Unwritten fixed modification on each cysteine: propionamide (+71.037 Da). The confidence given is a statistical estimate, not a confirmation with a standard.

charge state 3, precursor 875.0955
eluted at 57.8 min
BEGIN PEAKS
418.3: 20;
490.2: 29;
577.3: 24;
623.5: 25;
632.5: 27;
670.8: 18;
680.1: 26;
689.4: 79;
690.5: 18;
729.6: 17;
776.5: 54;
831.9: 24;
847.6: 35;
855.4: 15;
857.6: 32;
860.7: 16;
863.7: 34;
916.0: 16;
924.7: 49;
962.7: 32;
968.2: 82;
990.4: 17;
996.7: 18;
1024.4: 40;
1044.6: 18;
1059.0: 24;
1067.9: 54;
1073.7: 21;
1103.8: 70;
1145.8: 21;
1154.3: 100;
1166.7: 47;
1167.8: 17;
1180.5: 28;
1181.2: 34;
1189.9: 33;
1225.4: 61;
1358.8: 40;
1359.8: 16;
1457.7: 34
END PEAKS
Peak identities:
mz,ion
418.3,y4
490.2,b5
577.3,b6
623.5,b13^2+
632.5,y6
670.8,b14-H2O^2+
680.1,b14^2+
689.4,y7
690.5,y7 isotope
729.6,b15^2+
776.5,y8
831.9,b17^2+
847.6,y9
924.7,b19^2+
962.7,y10
968.2,b20^2+
996.7,b21^2+
1024.4,y21^2+
1044.6,b11
1067.9,y22^2+
1103.8,b23^2+
1154.3,b24^2+
1166.7,y12
1167.8,y12 isotope
1189.9,b25^2+
1225.4,b26^2+
1358.8,b14
1359.8,b14 isotope
1457.7,b15
Peptide call: GIGYVSPQNGANSLVGFDASGDVTAAR
Confidence: very likely, 90%
PTMs: none
Molecular formula: C112H175N33O40
Precursor error: -1.0 ppm
Explained intensity: 81%
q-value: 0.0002
Precursor neutral mass: 2622.265 Da

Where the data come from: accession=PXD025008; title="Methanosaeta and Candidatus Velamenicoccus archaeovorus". Sample details: run type: fraction series; organism: Methanosaeta and Candidatus Velamenicoccus archaeovorus (enrichment culture); material: cells; medium: methanogenic medium with limonene as carbon source; extract: 10 000 S pellet (10kS cells); fraction: gel slice 02. Protease used: trypsin. Fragment spectra were generated by CID and measured on LTQ Orbitrap Velos. MS2 resolution: low (0.5 m/z tolerance).